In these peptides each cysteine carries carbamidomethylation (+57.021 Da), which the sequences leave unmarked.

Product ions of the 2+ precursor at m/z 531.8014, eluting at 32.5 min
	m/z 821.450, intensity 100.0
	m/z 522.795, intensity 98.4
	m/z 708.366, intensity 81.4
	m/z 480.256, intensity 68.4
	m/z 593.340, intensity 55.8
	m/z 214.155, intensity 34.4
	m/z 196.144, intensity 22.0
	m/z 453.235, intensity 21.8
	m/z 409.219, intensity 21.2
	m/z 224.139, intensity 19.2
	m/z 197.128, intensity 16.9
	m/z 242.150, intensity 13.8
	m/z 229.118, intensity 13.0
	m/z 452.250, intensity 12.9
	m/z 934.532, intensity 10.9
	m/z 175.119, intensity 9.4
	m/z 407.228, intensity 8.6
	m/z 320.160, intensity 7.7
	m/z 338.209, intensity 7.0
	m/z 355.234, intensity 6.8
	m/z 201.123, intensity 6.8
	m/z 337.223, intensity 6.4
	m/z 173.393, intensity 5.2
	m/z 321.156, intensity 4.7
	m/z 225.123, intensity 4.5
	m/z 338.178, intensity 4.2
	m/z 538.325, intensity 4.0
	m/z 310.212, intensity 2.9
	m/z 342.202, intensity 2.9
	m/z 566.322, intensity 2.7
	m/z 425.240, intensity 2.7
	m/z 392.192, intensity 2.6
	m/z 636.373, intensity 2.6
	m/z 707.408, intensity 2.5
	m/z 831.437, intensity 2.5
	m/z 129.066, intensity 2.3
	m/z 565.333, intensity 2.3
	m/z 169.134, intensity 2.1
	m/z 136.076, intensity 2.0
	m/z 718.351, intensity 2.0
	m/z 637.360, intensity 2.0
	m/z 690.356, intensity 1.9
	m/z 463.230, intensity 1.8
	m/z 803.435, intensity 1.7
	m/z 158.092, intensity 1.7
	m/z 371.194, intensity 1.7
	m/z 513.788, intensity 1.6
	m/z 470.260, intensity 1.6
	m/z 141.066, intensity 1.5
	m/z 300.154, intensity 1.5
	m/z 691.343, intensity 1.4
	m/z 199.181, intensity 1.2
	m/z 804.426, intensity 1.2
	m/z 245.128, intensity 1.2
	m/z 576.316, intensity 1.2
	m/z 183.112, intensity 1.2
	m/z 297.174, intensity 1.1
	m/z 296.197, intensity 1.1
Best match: QLLDIAAYR
Confidence: 99%
Calculated monoisotopic mass: 1061.5869 Da | Error: +1.2 ppm | Explained intensity: 88% | Bonds covered: 8 of 8 | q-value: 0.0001 | Protein match: Glycine cleavage system H protein (gcvH1, A0A0D8FYA8) | Location: 125-133 | Taxon: Ferrimicrobium acidiphilum
Marked peaks:
136.08 imm(Y)
158.09 y1-NH3
175.12 y1
201.12 internal LD-CO
214.16 a2
224.14 b2-H2O
225.12 b2-NH3
229.12 internal LD
242.15 b2
297.17 y5^2
300.15 internal DIA
321.16 y2-NH3
337.22 b3-H2O
338.18 y2
338.21 b3-NH3
342.20 internal LLD
355.23 b3
371.19 internal DIAA
392.19 y3-NH3
409.22 y3
452.25 b4-H2O
453.24 b4-NH3
463.23 y4-NH3
470.26 b4
480.26 y4
522.80 precursor-H2O^2
565.33 b5-H2O
566.32 b5-NH3
576.32 y5-NH3
593.34 y5
636.37 b6-H2O
637.36 b6-NH3
690.36 y6-H2O
691.34 y6-NH3
707.41 b7-H2O
708.37 y6
803.44 y7-H2O
804.43 y7-NH3
821.45 y7
934.53 y8

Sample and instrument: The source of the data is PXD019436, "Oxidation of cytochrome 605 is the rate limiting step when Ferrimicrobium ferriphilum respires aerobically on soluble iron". The material is from Ferrimicrobium acidiphilum DSM 19497. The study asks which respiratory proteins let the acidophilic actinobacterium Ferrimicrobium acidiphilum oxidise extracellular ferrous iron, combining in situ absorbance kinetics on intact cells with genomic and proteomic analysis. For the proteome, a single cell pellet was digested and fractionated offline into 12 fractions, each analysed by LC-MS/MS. Conditions of this sample: run type: fraction series; strain: DSM 19497; material: cells; fraction: basic reverse phase fraction 11. The protease here was trypsin. Acquisition details: instrument Orbitrap Fusion, fragmentation HCD.